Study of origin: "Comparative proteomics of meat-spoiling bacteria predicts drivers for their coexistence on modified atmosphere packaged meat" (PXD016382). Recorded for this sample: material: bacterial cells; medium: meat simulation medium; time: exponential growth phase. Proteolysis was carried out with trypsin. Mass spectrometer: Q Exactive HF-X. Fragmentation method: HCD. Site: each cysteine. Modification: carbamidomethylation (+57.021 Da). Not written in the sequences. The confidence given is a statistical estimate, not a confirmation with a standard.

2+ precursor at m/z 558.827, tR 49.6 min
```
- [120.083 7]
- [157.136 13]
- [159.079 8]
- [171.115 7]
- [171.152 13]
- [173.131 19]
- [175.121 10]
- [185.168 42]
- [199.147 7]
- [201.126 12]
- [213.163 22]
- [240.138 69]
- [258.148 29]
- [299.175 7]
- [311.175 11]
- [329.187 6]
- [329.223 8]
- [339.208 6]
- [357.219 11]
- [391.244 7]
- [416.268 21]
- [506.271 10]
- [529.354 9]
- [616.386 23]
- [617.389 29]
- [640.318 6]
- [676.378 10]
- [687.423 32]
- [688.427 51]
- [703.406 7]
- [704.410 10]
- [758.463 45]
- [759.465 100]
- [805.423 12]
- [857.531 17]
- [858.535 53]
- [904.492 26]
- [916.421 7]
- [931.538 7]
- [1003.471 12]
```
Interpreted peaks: 391.244 y3 +MIK | 506.271 y4 +N[Deamidated] | 676.378 y6 +GI | 805.423 y7 +E | 904.492 y8 +V | 213.163 b2 +VI | 185.168 a2
First choice: VIVEGIN[Deamidated]MIK (80%)
Neutral mass: 1115.639 Da